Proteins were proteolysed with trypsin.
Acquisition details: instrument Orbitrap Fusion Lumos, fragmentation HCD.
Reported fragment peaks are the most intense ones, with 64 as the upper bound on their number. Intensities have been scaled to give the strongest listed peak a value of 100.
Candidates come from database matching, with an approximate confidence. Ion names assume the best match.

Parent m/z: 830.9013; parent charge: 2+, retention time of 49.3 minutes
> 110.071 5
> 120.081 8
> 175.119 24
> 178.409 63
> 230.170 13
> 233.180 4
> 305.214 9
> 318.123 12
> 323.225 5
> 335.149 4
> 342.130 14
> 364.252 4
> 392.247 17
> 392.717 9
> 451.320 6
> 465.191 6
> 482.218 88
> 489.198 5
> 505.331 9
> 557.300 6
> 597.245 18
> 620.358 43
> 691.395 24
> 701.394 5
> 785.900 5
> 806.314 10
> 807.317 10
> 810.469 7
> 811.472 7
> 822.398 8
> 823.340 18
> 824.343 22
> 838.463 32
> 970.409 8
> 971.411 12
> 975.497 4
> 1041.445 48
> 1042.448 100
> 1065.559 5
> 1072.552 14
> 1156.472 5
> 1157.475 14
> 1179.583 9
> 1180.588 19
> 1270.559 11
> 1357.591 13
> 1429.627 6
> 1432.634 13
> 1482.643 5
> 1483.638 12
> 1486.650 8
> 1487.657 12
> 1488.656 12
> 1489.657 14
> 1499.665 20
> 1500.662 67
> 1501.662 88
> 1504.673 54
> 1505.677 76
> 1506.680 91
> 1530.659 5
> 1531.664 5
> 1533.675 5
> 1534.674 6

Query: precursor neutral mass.
1659.788 Da, calculated as (m/z − 1.00728) × 2.

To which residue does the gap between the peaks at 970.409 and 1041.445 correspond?
The match is alanine (A): gap 71.036, residue mass 71.037.

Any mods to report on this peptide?
Yes, the peptide carries a TMTpro tag on the N-terminus and carbamidomethylation on C10.

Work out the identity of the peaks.
- y1 +R, 175.12
- y2 +C[Carbamidomethyl], 335.15
- y3 +F, 482.22
- y4 +D, 597.25
- y6 +PE, 823.34
- y7 +F, 970.41
- y8 +A, 1041.45
- y9 +D, 1156.47
- b1 +[TMTpro]-S, 392.25
- b2 +L, 505.33
- b3 +D, 620.36
- b4 +A, 691.40
- b5 +F, 838.46
- b8 +PED, 1179.58
- y2-NH3, 318.12
- y3-NH3, 465.19
- y6-NH3, 806.31
- a1, 364.25
- a5, 810.47
- internal PED, 342.13
- internal FPED, 489.20
- imm. F, 120.08
- whole tag, 305.21
- y6-NH3 M+1, 807.32
- a5 M+1, 811.47

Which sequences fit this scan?
#1 [TMTpro]-SLDAFPEDFC[Carbamidomethyl]R - 99%

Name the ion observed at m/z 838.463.
The m/z 838.463 peak is b5, meaning the first 5 residues (SLDAF), charge 1+.

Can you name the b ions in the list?
b1, b2, b3, b4, b5 and b8.

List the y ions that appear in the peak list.
y1, y2, y3, y4, y6, y7, y8 and y9.